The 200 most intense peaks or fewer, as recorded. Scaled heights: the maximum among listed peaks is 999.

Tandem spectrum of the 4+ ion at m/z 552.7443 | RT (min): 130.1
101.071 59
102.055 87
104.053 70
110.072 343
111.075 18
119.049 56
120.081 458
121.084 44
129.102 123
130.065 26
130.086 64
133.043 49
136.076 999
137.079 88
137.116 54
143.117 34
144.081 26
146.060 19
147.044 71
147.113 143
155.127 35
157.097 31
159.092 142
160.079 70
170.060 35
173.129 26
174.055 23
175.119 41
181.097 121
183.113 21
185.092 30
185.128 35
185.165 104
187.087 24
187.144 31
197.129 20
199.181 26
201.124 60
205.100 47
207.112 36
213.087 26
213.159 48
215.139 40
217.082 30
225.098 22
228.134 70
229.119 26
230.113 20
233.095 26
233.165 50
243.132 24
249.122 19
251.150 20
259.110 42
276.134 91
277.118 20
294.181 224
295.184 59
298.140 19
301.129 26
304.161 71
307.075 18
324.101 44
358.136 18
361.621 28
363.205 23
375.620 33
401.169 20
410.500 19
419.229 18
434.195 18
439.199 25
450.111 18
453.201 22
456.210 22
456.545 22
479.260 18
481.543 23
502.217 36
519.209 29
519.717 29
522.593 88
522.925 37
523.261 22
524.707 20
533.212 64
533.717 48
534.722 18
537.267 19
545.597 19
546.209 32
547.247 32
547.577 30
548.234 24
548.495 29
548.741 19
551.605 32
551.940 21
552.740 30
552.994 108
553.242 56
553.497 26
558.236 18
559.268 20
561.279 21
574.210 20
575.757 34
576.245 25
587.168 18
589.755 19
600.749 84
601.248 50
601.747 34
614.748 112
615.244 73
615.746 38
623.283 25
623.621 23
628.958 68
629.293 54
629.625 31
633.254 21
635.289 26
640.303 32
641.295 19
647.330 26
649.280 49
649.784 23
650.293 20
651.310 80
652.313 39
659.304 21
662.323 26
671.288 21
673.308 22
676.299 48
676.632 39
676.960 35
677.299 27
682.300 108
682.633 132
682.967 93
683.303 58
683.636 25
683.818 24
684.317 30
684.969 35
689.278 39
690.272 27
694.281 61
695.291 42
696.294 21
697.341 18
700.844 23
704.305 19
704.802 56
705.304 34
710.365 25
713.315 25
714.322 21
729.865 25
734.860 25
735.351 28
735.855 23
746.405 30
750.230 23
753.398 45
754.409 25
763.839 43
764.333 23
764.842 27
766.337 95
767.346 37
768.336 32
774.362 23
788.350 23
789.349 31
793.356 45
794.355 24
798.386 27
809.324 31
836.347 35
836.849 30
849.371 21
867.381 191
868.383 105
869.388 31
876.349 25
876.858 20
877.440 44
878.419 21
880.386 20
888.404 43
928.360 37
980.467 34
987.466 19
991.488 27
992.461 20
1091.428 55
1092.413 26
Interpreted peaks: 136.08: immonium Y; 120.08: immonium F; 110.07: immonium H; 294.18: y_2; 867.38: y_7; 147.11: y_1; 682.63: y_16 3+ M+1; 129.10: y_1-H2O; 614.75: b_9 2+; 682.30: y_16 3+; 868.38: y_7 M+1; 766.34: y_6; 682.97: y_16 3+ M+2; 137.08: immonium Y M+1; 102.06: immonium E; 651.31: y_5; 615.24: b_9 2+ M+1; 628.96: y_15 3+; 130.09: y_1-NH3; 201.12: internal LD-CO; 295.18: y_2 M+1; 101.07: immonium Q; 683.30: y_16 3+ M+3; 1091.43: b_8; 629.29: y_15 3+ M+1; 133.04: immonium C(cam); 324.10: b_2; 121.08: immonium F M+1; 215.14: internal IT; 652.31: y_5 M+1; 615.75: b_9 2+ M+2; 767.35: y_6 M+1; 836.35: b_13 2+; 980.47: y_8; 375.62: b_5 2+; 187.14: internal IT-CO; 869.39: y_7 M+2; 629.63: y_15 3+ M+2; 217.08: internal TN(+0.98); 552.74: parent 4+; 836.85: b_13 2+ M+1; 798.39: y_13 2+; 229.12: internal LD; 729.87: y_12 2+; 481.54: b_11 3+; 750.23: b_5; 849.37: y_7-H2O; 671.29: b_10 2+; 251.15: internal HL; 197.13: internal IT-H2O; 559.27: y_9 2+; 537.27: y_4; 111.08: immonium H M+1; 587.17: internal C(+57.02)C(+57.02)EH; 450.11: internal C(+57.02)C(+57.02)E; 479.26: internal HLLD; 358.14: internal N(+0.98)NQ; 434.20: y_7 2+
Top candidate: YC(+57.02)C(+57.02)EHLLDHITN(+0.98)NQDFK
Assignment confidence: 95%
Also possible: none found
PTMs: carbamidomethylation on C2, carbamidomethylation on C3 and deamidation on N12; Source protein: Protein phosphatase 1A (PPM1A, P35813); Protein positions: 70-86; Species: Homo sapiens; Neutral mass: 2206.948 Da; Order not fixed by the main ion series: C3-E4, L6-D8, Q14-D15

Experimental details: Species of origin: Homo sapiens. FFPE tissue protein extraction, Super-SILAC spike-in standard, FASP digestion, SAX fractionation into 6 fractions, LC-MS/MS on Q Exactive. Conditions of this sample: material: prostate tissue (FFPE); method: Super-SILAC spike-in, Q Exactive; extract: whole cell protein extract, FASP, SAX fractionated. Digestion protease: trypsin. The fragments were produced by HCD.